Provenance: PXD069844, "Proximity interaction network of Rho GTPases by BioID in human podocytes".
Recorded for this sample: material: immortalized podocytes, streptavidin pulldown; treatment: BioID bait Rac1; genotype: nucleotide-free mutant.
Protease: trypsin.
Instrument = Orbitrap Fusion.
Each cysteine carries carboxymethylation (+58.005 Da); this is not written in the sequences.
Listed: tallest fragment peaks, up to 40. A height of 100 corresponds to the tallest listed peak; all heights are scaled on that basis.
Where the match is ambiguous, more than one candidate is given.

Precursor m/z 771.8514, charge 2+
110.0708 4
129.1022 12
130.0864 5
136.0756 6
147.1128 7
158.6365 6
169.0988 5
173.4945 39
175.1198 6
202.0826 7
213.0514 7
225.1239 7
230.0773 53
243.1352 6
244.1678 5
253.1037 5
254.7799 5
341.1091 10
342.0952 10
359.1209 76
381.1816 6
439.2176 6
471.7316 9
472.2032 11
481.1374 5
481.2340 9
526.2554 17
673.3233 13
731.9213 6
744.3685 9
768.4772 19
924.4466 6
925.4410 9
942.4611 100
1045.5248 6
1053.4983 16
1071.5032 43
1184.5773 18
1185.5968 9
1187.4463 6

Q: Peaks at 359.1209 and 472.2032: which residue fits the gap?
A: The gap amounts to 113.0823; the matching residue is leucine or isoleucine (L/I) at residue mass 113.0841.

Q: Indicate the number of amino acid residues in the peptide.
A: The peptide is 13 residues long.

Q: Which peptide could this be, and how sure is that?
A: {"NDEIEPTAFSYEK": 0.99}

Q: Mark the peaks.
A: 147.1128 (y1); 439.2176 (y3); 526.2554 (y4); 673.3233 (y5); 744.3685 (y6); 942.4611 (y8); 471.7316 (y8^2+); 1071.5032 (y9); 1184.5773 (y10); 230.0773 (b2); 359.1209 (b3); 472.2032 (b4); 129.1022 (y1-H2O); 130.0864 (y1-NH3); 924.4466 (y8-H2O); 925.4410 (y8-NH3); 1053.4983 (y9-H2O); 213.0514 (b2-NH3); 341.1091 (b3-H2O); 342.0952 (b3-NH3); 202.0826 (a2); 225.1239 (internal EI-H2O); 243.1352 (internal EI); 136.0756 (Imm-Y)

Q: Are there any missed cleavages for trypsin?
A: The peptide contains none.

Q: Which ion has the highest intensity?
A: m/z 942.4611 corresponds to y8, i.e. the last 8 residues (PTAFSYEK), charge 1+.